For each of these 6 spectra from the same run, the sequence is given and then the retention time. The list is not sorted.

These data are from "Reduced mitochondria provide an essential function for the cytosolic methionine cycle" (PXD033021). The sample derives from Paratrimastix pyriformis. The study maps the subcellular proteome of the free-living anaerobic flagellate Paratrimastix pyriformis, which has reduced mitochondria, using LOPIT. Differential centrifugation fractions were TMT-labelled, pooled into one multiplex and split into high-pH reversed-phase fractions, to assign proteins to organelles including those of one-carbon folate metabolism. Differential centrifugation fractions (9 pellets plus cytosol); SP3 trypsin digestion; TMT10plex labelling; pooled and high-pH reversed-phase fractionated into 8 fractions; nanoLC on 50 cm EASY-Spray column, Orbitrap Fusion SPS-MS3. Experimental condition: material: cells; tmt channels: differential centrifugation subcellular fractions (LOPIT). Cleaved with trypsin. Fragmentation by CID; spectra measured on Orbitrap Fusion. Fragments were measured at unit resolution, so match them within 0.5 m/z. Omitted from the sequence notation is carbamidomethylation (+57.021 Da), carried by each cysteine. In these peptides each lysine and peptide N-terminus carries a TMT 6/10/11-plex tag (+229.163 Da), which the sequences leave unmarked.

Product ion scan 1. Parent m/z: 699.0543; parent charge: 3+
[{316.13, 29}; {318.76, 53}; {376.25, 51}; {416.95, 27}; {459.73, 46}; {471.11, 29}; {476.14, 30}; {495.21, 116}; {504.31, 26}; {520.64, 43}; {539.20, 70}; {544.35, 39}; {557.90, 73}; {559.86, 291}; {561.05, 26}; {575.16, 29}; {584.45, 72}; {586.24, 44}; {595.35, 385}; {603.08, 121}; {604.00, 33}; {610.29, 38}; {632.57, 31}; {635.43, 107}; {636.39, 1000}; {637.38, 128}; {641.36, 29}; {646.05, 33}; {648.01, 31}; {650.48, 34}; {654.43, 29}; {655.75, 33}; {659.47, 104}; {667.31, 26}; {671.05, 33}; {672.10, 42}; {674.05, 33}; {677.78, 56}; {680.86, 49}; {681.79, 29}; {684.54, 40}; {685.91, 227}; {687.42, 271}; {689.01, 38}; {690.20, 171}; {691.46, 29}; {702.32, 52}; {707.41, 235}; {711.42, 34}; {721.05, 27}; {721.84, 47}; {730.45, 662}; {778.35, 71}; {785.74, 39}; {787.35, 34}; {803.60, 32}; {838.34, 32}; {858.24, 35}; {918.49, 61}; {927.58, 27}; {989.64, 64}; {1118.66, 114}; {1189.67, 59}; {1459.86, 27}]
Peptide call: PYLVTDAEAQAAPYK, 99%
Fragment ions:
[{316.13, 29} [unknown]; {318.76, 53} [unknown]; {376.25, 51} [y1]; {416.95, 27} [unknown]; {459.73, 46} [unknown]; {471.11, 29} [unknown]; {476.14, 30} [unknown]; {495.21, 116} [b7 2+]; {504.31, 26} [unknown]; {520.64, 43} [unknown]; {539.20, 70} [y2]; {544.35, 39} [unknown]; {557.90, 73} [unknown]; {559.86, 291} [b8 2+]; {561.05, 26} [unknown]; {575.16, 29} [unknown]; {584.45, 72} [unknown]; {586.24, 44} [unknown]; {595.35, 385} [b9 2+]; {603.08, 121} [b3]; {604.00, 33} [b3 isotope]; {610.29, 38} [unknown]; {632.57, 31} [unknown]; {635.43, 107} [unknown]; {636.39, 1000} [y3]; {637.38, 128} [y3 isotope]; {641.36, 29} [unknown]; {646.05, 33} [unknown]; {648.01, 31} [unknown]; {650.48, 34} [unknown]; {654.43, 29} [unknown]; {655.75, 33} [unknown]; {659.47, 104} [b10 2+]; {667.31, 26} [unknown]; {671.05, 33} [unknown]; {672.10, 42} [unknown]; {674.05, 33} [unknown]; {677.78, 56} [unknown]; {680.86, 49} [unknown]; {681.79, 29} [unknown]; {684.54, 40} [unknown]; {685.91, 227} [b11-H2O 2+]; {687.42, 271} [unknown]; {689.01, 38} [unknown]; {690.20, 171} [y4-NH3]; {691.46, 29} [unknown]; {702.32, 52} [b4]; {707.41, 235} [y4]; {711.42, 34} [unknown]; {721.05, 27} [unknown]; {721.84, 47} [unknown]; {730.45, 662} [b12 2+]; {778.35, 71} [y5]; {785.74, 39} [unknown]; {787.35, 34} [unknown]; {803.60, 32} [unknown]; {838.34, 32} [unknown]; {858.24, 35} [unknown]; {918.49, 61} [b6]; {927.58, 27} [unknown]; {989.64, 64} [b7]; {1118.66, 114} [b8]; {1189.67, 59} [b9]; {1459.86, 27} [b12]]
RT: 107.3 min

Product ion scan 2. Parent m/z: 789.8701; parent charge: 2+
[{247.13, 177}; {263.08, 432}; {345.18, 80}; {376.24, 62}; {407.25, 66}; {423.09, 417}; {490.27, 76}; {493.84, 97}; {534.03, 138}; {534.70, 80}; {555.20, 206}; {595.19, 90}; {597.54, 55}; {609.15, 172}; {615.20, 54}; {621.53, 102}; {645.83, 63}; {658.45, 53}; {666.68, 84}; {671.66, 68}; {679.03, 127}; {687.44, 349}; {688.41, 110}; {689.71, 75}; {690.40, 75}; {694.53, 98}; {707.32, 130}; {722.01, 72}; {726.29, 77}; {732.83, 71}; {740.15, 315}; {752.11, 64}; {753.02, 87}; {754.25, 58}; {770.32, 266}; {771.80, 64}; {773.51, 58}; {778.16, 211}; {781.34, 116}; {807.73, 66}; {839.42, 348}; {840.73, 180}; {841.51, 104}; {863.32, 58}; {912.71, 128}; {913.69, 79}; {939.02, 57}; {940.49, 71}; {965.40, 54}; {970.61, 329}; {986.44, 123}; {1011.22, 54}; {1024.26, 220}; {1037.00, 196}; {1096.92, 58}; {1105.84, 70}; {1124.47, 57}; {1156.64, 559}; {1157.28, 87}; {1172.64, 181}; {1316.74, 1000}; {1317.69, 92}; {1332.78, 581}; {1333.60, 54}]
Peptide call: DPIGNIMWCPM[Oxidation], 99%
Fragment ions:
[{247.13, 177} [unknown]; {263.08, 432} [y2]; {345.18, 80} [b1]; {376.24, 62} [unknown]; {407.25, 66} [unknown]; {423.09, 417} [y3]; {490.27, 76} [unknown]; {493.84, 97} [unknown]; {534.03, 138} [unknown]; {534.70, 80} [unknown]; {555.20, 206} [b3]; {595.19, 90} [unknown]; {597.54, 55} [unknown]; {609.15, 172} [y4]; {615.20, 54} [unknown]; {621.53, 102} [unknown]; {645.83, 63} [unknown]; {658.45, 53} [unknown]; {666.68, 84} [unknown]; {671.66, 68} [unknown]; {679.03, 127} [unknown]; {687.44, 349} [unknown]; {688.41, 110} [unknown]; {689.71, 75} [unknown]; {690.40, 75} [unknown]; {694.53, 98} [unknown]; {707.32, 130} [unknown]; {722.01, 72} [unknown]; {726.29, 77} [b5]; {732.83, 71} [unknown]; {740.15, 315} [y5]; {752.11, 64} [unknown]; {753.02, 87} [unknown]; {754.25, 58} [unknown]; {770.32, 266} [unknown]; {771.80, 64} [unknown]; {773.51, 58} [unknown]; {778.16, 211} [unknown]; {781.34, 116} [unknown]; {807.73, 66} [unknown]; {839.42, 348} [b6]; {840.73, 180} [unknown]; {841.51, 104} [unknown]; {863.32, 58} [unknown]; {912.71, 128} [unknown]; {913.69, 79} [unknown]; {939.02, 57} [unknown]; {940.49, 71} [unknown]; {965.40, 54} [unknown]; {970.61, 329} [b7]; {986.44, 123} [unknown]; {1011.22, 54} [unknown]; {1024.26, 220} [y8]; {1037.00, 196} [unknown]; {1096.92, 58} [unknown]; {1105.84, 70} [unknown]; {1124.47, 57} [unknown]; {1156.64, 559} [b8]; {1157.28, 87} [unknown]; {1172.64, 181} [unknown]; {1316.74, 1000} [b9]; {1317.69, 92} [b9 isotope]; {1332.78, 581} [unknown]; {1333.60, 54} [unknown]]
RT: 143.0 min

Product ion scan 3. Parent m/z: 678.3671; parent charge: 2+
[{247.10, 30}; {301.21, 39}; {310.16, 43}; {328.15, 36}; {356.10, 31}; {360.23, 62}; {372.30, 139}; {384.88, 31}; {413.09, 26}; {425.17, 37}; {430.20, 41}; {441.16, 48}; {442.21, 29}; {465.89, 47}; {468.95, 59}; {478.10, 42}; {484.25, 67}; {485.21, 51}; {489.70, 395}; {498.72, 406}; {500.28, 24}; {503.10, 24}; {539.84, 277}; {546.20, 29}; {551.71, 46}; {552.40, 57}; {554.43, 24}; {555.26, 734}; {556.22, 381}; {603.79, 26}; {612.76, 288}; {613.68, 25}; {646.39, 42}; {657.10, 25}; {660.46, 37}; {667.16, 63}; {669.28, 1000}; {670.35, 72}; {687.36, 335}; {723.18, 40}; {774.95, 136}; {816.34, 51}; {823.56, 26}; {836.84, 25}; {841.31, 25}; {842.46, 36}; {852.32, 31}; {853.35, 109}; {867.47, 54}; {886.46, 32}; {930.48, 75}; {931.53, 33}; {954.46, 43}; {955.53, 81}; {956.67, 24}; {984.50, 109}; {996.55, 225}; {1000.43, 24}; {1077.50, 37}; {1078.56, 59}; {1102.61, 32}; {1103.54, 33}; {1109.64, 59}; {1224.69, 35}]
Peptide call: AAPAEPTELDL, 99%
Fragment ions:
[{247.10, 30} [y2]; {301.21, 39} [b1]; {310.16, 43} [unknown]; {328.15, 36} [unknown]; {356.10, 31} [unknown]; {360.23, 62} [y3]; {372.30, 139} [b2]; {384.88, 31} [unknown]; {413.09, 26} [unknown]; {425.17, 37} [unknown]; {430.20, 41} [unknown]; {441.16, 48} [unknown]; {442.21, 29} [unknown]; {465.89, 47} [unknown]; {468.95, 59} [unknown]; {478.10, 42} [unknown]; {484.25, 67} [unknown]; {485.21, 51} [unknown]; {489.70, 395} [unknown]; {498.72, 406} [unknown]; {500.28, 24} [unknown]; {503.10, 24} [unknown]; {539.84, 277} [unknown]; {546.20, 29} [unknown]; {551.71, 46} [unknown]; {552.40, 57} [unknown]; {554.43, 24} [unknown]; {555.26, 734} [unknown]; {556.22, 381} [unknown]; {603.79, 26} [unknown]; {612.76, 288} [unknown]; {613.68, 25} [unknown]; {646.39, 42} [unknown]; {657.10, 25} [unknown]; {660.46, 37} [unknown]; {667.16, 63} [unknown]; {669.28, 1000} [precursor-H2O 2+]; {670.35, 72} [unknown]; {687.36, 335} [y6]; {723.18, 40} [unknown]; {774.95, 136} [unknown]; {816.34, 51} [y7]; {823.56, 26} [unknown]; {836.84, 25} [unknown]; {841.31, 25} [unknown]; {842.46, 36} [unknown]; {852.32, 31} [unknown]; {853.35, 109} [unknown]; {867.47, 54} [b7]; {886.46, 32} [unknown]; {930.48, 75} [unknown]; {931.53, 33} [unknown]; {954.46, 43} [unknown]; {955.53, 81} [unknown]; {956.67, 24} [unknown]; {984.50, 109} [y9]; {996.55, 225} [b8]; {1000.43, 24} [unknown]; {1077.50, 37} [unknown]; {1078.56, 59} [unknown]; {1102.61, 32} [unknown]; {1103.54, 33} [unknown]; {1109.64, 59} [b9]; {1224.69, 35} [b10]]
RT: 113.6 min

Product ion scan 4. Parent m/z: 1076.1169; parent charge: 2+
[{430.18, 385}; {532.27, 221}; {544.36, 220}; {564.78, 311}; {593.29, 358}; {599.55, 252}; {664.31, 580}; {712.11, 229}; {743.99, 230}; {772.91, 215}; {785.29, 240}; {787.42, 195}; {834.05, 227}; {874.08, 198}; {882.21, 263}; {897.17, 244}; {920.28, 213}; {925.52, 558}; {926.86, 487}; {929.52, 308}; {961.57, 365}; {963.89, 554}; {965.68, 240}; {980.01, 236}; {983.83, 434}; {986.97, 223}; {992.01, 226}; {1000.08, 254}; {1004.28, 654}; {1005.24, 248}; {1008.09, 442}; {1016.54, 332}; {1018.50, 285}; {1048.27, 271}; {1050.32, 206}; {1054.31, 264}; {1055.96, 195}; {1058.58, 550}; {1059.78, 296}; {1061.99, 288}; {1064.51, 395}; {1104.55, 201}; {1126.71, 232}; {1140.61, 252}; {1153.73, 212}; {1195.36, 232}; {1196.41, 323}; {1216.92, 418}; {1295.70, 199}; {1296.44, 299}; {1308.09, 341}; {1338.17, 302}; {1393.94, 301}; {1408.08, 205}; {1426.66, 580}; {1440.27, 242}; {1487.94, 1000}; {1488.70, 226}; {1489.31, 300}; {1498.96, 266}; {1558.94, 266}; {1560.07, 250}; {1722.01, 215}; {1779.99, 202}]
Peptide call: SIYAPIMYGPAPLLIFR, 99%
Fragment ions:
[{430.18, 385} [b2]; {532.27, 221} [unknown]; {544.36, 220} [unknown]; {564.78, 311} [unknown]; {593.29, 358} [b3]; {599.55, 252} [unknown]; {664.31, 580} [b4]; {712.11, 229} [unknown]; {743.99, 230} [unknown]; {772.91, 215} [unknown]; {785.29, 240} [unknown]; {787.42, 195} [unknown]; {834.05, 227} [unknown]; {874.08, 198} [unknown]; {882.21, 263} [unknown]; {897.17, 244} [unknown]; {920.28, 213} [unknown]; {925.52, 558} [unknown]; {926.86, 487} [y8]; {929.52, 308} [unknown]; {961.57, 365} [unknown]; {963.89, 554} [unknown]; {965.68, 240} [unknown]; {980.01, 236} [unknown]; {983.83, 434} [y9]; {986.97, 223} [unknown]; {992.01, 226} [unknown]; {1000.08, 254} [unknown]; {1004.28, 654} [unknown]; {1005.24, 248} [unknown]; {1008.09, 442} [unknown]; {1016.54, 332} [unknown]; {1018.50, 285} [unknown]; {1048.27, 271} [unknown]; {1050.32, 206} [unknown]; {1054.31, 264} [unknown]; {1055.96, 195} [unknown]; {1058.58, 550} [unknown]; {1059.78, 296} [unknown]; {1061.99, 288} [unknown]; {1064.51, 395} [unknown]; {1104.55, 201} [unknown]; {1126.71, 232} [unknown]; {1140.61, 252} [unknown]; {1153.73, 212} [unknown]; {1195.36, 232} [unknown]; {1196.41, 323} [unknown]; {1216.92, 418} [unknown]; {1295.70, 199} [unknown]; {1296.44, 299} [unknown]; {1308.09, 341} [unknown]; {1338.17, 302} [unknown]; {1393.94, 301} [b11]; {1408.08, 205} [unknown]; {1426.66, 580} [unknown]; {1440.27, 242} [unknown]; {1487.94, 1000} [y13]; {1488.70, 226} [unknown]; {1489.31, 300} [unknown]; {1498.96, 266} [unknown]; {1558.94, 266} [y14]; {1560.07, 250} [y14 isotope]; {1722.01, 215} [y15]; {1779.99, 202} [unknown]]
RT: 169.2 min

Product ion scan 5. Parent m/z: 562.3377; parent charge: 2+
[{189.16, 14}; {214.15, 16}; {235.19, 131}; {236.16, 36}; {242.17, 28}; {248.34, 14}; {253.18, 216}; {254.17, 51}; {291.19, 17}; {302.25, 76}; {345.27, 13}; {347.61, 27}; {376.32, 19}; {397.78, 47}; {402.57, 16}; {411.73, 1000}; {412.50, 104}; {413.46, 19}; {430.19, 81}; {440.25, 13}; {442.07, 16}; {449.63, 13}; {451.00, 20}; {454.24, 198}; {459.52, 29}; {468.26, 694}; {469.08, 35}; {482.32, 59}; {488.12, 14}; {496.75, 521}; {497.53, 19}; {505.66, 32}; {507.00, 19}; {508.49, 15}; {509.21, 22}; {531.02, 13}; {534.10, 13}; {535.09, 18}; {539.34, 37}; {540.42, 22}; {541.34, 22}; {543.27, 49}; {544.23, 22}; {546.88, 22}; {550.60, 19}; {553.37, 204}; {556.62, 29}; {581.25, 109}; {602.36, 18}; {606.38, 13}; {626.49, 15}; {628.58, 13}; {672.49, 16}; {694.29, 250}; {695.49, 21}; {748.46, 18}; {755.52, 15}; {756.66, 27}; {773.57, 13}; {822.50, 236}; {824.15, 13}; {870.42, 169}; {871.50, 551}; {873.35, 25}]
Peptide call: DHVIQIGL, 99%
Fragment ions:
[{189.16, 14} [unknown]; {214.15, 16} [unknown]; {235.19, 131} [unknown]; {236.16, 36} [unknown]; {242.17, 28} [unknown]; {248.34, 14} [unknown]; {253.18, 216} [unknown]; {254.17, 51} [unknown]; {291.19, 17} [unknown]; {302.25, 76} [y3]; {345.27, 13} [unknown]; {347.61, 27} [unknown]; {376.32, 19} [unknown]; {397.78, 47} [unknown]; {402.57, 16} [unknown]; {411.73, 1000} [b5 2+]; {412.50, 104} [unknown]; {413.46, 19} [unknown]; {430.19, 81} [y4]; {440.25, 13} [unknown]; {442.07, 16} [unknown]; {449.63, 13} [unknown]; {451.00, 20} [unknown]; {454.24, 198} [a2]; {459.52, 29} [unknown]; {468.26, 694} [b6 2+]; {469.08, 35} [unknown]; {482.32, 59} [b2]; {488.12, 14} [unknown]; {496.75, 521} [b7 2+]; {497.53, 19} [unknown]; {505.66, 32} [unknown]; {507.00, 19} [unknown]; {508.49, 15} [unknown]; {509.21, 22} [unknown]; {531.02, 13} [unknown]; {534.10, 13} [unknown]; {535.09, 18} [unknown]; {539.34, 37} [unknown]; {540.42, 22} [unknown]; {541.34, 22} [unknown]; {543.27, 49} [y5]; {544.23, 22} [y5 isotope]; {546.88, 22} [unknown]; {550.60, 19} [unknown]; {553.37, 204} [unknown]; {556.62, 29} [unknown]; {581.25, 109} [b3]; {602.36, 18} [unknown]; {606.38, 13} [unknown]; {626.49, 15} [unknown]; {628.58, 13} [unknown]; {672.49, 16} [unknown]; {694.29, 250} [b4]; {695.49, 21} [unknown]; {748.46, 18} [unknown]; {755.52, 15} [unknown]; {756.66, 27} [unknown]; {773.57, 13} [unknown]; {822.50, 236} [b5]; {824.15, 13} [unknown]; {870.42, 169} [unknown]; {871.50, 551} [unknown]; {873.35, 25} [unknown]]
RT: 97.4 min

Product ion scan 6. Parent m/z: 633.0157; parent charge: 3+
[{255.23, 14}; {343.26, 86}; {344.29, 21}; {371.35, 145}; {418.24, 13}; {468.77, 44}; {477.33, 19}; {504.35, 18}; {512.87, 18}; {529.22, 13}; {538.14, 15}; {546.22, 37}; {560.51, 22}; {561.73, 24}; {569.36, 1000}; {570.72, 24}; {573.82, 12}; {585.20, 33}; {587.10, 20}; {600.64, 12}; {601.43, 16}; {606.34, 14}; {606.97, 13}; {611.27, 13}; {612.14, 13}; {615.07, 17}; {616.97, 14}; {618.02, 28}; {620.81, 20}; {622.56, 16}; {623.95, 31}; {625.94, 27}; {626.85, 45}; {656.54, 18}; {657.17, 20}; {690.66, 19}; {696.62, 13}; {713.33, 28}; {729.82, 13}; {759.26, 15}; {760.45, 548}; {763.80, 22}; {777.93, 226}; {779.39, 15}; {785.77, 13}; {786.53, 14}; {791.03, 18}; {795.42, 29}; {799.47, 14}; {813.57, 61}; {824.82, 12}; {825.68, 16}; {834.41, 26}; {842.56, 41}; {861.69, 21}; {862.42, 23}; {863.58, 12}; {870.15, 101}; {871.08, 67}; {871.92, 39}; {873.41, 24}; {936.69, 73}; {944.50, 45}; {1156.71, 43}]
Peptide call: STQVDIAPDRLEAPR, 99%
Fragment ions:
[{255.23, 14} [unknown]; {343.26, 86} [y3]; {344.29, 21} [unknown]; {371.35, 145} [y6 2+]; {418.24, 13} [unknown]; {468.77, 44} [unknown]; {477.33, 19} [unknown]; {504.35, 18} [unknown]; {512.87, 18} [unknown]; {529.22, 13} [unknown]; {538.14, 15} [unknown]; {546.22, 37} [b3]; {560.51, 22} [y10-H2O 2+]; {561.73, 24} [unknown]; {569.36, 1000} [y10 2+]; {570.72, 24} [unknown]; {573.82, 12} [unknown]; {585.20, 33} [y5]; {587.10, 20} [unknown]; {600.64, 12} [unknown]; {601.43, 16} [unknown]; {606.34, 14} [unknown]; {606.97, 13} [unknown]; {611.27, 13} [unknown]; {612.14, 13} [unknown]; {615.07, 17} [unknown]; {616.97, 14} [unknown]; {618.02, 28} [y11-H2O 2+]; {620.81, 20} [unknown]; {622.56, 16} [unknown]; {623.95, 31} [unknown]; {625.94, 27} [unknown]; {626.85, 45} [y11 2+]; {656.54, 18} [unknown]; {657.17, 20} [b10 2+]; {690.66, 19} [unknown]; {696.62, 13} [unknown]; {713.33, 28} [b11 2+]; {729.82, 13} [unknown]; {759.26, 15} [unknown]; {760.45, 548} [b5]; {763.80, 22} [unknown]; {777.93, 226} [b12 2+]; {779.39, 15} [unknown]; {785.77, 13} [unknown]; {786.53, 14} [unknown]; {791.03, 18} [unknown]; {795.42, 29} [unknown]; {799.47, 14} [unknown]; {813.57, 61} [b13 2+]; {824.82, 12} [unknown]; {825.68, 16} [unknown]; {834.41, 26} [unknown]; {842.56, 41} [unknown]; {861.69, 21} [unknown]; {862.42, 23} [unknown]; {863.58, 12} [unknown]; {870.15, 101} [unknown]; {871.08, 67} [unknown]; {871.92, 39} [unknown]; {873.41, 24} [b6]; {936.69, 73} [unknown]; {944.50, 45} [b7]; {1156.71, 43} [b9]]
RT: 75.2 min